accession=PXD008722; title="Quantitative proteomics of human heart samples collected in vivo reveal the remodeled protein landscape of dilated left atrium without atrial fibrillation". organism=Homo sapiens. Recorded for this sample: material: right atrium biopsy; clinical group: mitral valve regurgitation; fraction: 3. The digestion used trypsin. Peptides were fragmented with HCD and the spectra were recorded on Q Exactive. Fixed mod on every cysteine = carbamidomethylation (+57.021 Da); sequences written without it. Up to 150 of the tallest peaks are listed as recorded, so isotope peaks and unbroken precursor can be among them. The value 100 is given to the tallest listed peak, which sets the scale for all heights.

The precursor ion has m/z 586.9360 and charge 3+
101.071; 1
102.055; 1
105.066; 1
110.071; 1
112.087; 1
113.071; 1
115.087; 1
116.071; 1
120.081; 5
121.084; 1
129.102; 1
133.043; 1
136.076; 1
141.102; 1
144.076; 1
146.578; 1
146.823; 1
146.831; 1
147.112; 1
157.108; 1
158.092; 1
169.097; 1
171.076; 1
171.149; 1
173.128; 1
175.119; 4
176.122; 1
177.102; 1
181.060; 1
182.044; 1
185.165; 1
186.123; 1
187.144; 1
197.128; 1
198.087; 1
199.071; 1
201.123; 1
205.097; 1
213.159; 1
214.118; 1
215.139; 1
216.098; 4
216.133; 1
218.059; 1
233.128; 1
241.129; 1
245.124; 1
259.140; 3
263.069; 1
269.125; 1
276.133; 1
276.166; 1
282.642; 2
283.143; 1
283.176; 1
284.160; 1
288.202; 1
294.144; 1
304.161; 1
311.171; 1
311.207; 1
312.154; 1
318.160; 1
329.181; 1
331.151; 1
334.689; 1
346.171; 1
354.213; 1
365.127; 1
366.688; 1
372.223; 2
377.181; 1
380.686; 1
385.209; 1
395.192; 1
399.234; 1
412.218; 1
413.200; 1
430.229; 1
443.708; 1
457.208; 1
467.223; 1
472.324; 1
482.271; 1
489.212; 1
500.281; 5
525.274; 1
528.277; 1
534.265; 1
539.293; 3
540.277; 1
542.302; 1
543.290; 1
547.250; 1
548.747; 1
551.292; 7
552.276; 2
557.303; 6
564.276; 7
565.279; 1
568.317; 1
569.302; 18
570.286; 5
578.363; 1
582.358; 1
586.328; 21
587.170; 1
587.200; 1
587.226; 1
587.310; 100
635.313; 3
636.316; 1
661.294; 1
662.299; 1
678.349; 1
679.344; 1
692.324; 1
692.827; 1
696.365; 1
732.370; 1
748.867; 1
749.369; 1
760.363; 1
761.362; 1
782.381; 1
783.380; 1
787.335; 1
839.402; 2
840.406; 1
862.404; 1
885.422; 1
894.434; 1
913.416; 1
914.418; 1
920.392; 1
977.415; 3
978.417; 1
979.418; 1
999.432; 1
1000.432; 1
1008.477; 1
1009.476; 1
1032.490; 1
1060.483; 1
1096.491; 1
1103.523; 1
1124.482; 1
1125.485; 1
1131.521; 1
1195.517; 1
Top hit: DM(ox)IREVCGFAPYER
How sure: secure, 99%
PTMs: oxidation on M2 | Monoisotopic mass: 1757.7865 Da | Error: -0.2 ppm | Intensity explained: 19%
Peak labels: 175.12 = y1, 304.16 = y2, 467.22 = y3, 564.28 = y4, 282.64 = y4²⁺, 635.31 = y5, 318.16 = y5²⁺, 782.38 = y6, 839.40 = y7, 999.43 = y8, 692.32 = y11²⁺, 748.87 = y12²⁺, 263.07 = b2, 661.29 = b5, 331.15 = b5²⁺, 760.36 = b6, 380.69 = b6²⁺, 920.39 = b7, 977.42 = b8, 489.21 = b8²⁺, 1124.48 = b9, 1195.52 = b10, 157.11 = y1-H2O, 158.09 = y1-NH3, 547.25 = y4-NH3, 199.07 = b2-CH4SO, 312.15 = b3-CH4SO, 696.37 = b6-CH4SO, 913.42 = b8-CH4SO, 1060.48 = b9-CH4SO, 1131.52 = b10-CH4SO, 732.37 = a6, 1096.49 = a9, 276.13 = internal-GFA, 365.13 = internal-CGF, 399.23 = internal-IRE, 102.06 = immonium E, 112.09 = immonium R-NH3, 120.08 = immonium F, 133.04 = immonium C(cam), 136.08 = immonium Y, 121.08 = immonium F isotope, 176.12 = y1 isotope, 283.14 = y4²⁺ isotope, 565.28 = y4 isotope, 636.32 = y5 isotope, 662.30 = b5 isotope, 692.83 = y11²⁺ isotope, 749.37 = y12²⁺ isotope, 761.36 = b6 isotope, 783.38 = y6 isotope, 840.41 = y7 isotope, 914.42 = b8-CH4SO isotope, 978.42 = b8 isotope, 979.42 = b8 2nd isotope, 1000.43 = y8 isotope, 1125.49 = b9 isotope